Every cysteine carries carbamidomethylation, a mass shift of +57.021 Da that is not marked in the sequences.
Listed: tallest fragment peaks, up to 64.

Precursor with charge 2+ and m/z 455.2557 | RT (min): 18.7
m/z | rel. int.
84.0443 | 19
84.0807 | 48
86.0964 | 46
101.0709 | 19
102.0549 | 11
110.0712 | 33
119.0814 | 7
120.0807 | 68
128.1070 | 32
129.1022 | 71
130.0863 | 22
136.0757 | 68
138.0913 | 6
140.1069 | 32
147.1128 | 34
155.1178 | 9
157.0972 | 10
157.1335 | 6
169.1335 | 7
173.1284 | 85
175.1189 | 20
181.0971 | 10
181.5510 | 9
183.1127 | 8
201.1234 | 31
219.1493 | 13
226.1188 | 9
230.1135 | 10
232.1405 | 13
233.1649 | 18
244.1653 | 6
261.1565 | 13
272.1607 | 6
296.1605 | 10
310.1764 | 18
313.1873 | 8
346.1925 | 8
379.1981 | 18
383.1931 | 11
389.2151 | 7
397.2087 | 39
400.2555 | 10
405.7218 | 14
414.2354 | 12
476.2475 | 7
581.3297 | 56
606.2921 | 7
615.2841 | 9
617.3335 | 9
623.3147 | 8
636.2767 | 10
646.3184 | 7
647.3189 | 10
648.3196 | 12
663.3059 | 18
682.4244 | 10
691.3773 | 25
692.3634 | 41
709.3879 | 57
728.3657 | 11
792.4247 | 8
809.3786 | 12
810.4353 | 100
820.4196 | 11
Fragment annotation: y1 +K = 147.1128; y2 +Y = 310.1764; y3 +S = 397.2087; y4 +K(prop) = 581.3297; y5 +Q = 709.3879; y6 +T = 810.4353; y6++ = 405.7218; b2 +VT = 201.1234; y1-H2O = 129.1022; y1-NH3 = 130.0863; y3-H2O = 379.1981; y5-H2O = 691.3773; y5-NH3 = 692.3634; y5-H2O++ = 346.1925; y6-H2O = 792.4247; b2-H2O = 183.1127; a2 = 173.1284; internal TQ = 230.1135; internal K(prop)S-CO = 244.1653; internal K(prop)S = 272.1607; internal QK(prop) = 313.1873; internal TQK(prop) = 414.2354; imm Q-NH3 = 84.0443; imm K-NH3 = 84.0807; imm Q = 101.0709; imm Y = 136.0757
Assignment: VTQK(prop)SYK, probability 90%
Precursor mass error: +0.1 ppm; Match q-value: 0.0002; From protein: Keratin, type II cytoskeletal 8 (KRT8, P05787); Position in protein: 5-11; Protein's organism: Homo sapiens; Precursor neutral mass: 908.497 Da; Stretches of unproven order: none

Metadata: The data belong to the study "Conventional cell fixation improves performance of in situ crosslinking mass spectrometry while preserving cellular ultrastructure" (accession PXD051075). Species listed for the study: Escherichia coli and Homo sapiens. The sample: strain: A549; material: cells; treatment: no fixation; dose: 1 mM labeling reagent; time: 30 min labeling; medium: Ham's F-12K with 10% FBS. Proteins were digested with trypsin. Instrument and fragmentation method: Orbitrap Eclipse, HCD.